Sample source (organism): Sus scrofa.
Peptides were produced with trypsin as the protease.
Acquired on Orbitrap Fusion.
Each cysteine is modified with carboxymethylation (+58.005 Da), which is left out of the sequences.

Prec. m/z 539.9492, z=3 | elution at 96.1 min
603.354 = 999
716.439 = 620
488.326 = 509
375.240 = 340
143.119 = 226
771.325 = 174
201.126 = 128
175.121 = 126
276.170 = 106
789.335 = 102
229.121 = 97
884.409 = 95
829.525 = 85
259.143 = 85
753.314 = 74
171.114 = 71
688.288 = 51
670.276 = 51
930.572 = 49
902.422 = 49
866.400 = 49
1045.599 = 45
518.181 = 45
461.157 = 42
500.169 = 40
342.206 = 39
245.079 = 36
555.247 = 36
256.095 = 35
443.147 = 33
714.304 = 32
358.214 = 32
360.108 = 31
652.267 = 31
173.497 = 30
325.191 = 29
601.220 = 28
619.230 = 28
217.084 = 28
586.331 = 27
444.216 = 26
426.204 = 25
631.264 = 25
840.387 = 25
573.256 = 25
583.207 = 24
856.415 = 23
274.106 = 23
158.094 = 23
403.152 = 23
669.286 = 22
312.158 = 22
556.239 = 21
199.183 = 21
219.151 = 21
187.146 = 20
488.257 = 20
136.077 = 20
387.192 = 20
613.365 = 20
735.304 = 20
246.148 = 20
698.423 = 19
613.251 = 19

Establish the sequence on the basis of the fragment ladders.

Precursor m/z = 539.9492, charge = 3+, neutral mass = 1616.826 Da.

y series, C-terminal end first, starting from the mass of water plus a proton (19.018):
y1 175.121: +156.103 = R
y2 276.170: +101.049 = T
y3 375.240: +99.070 = V
y4 488.326: +113.086 = L/I
y5 603.354: +115.028 = D
y6 716.439: +113.085 = L/I
y7 829.525: +113.086 = L/I
y8 930.572: +101.047 = T
y9 1045.599: +115.027 = D
Last y -> MH+ (whole peptide): 572.23 = a gap, left open

b series, read from the N-terminus, starting from a proton (1.007):
b2 171.114: +170.107 = possibly A + V, or G + L/I (order not shown)
b? 444.216: +273.102 = possibly S + W (order not shown)
b? 573.256: +129.040 = E
b? 688.288: +115.032 = D
b? 789.335: +101.047 = T
b? 902.422: +113.087 = L/I

These steps get as far as [170.107 Da][273.102 Da]EDTLLDLVTR, leaving the gaps open. Any L could be I.

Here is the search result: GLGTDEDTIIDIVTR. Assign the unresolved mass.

Gap 170.107 -> GL (170.106)
Gap 273.102 -> GTD (273.096)
The whole peptide comes to 1616.826 Da, against 1616.826 measured.

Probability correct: 99%
Labelled peaks: 143.119 = a2, 158.094 = y1-NH3, 171.114 = b2, 175.121 = y1, 201.126 = int. VT, 217.084 = int. TD, 229.121 = int. ID, 245.079 = int. DE, 256.095 = int. GTD-H2O, 259.143 = y2-NH3, 274.106 = int. GTD, 276.170 = y2, 342.206 = int. IID, 358.214 = y3-NH3, 360.108 = int. DED, 375.240 = y3, 387.192 = int. LGTD, 403.152 = int. GTDE, 426.204 = b5-H2O, 444.216 = b5, 461.157 = int. TDED, 488.326 = y4, 555.247 = b6-H2O, 573.256 = b6, 586.331 = y5-NH3, 603.354 = y5, 670.276 = b7-H2O, 688.288 = b7, 698.423 = y6-H2O, 716.439 = y6, 771.325 = b8-H2O, 789.335 = b8, 829.525 = y7, 884.409 = b9-H2O, 902.422 = b9, 930.572 = y8, 1045.599 = y9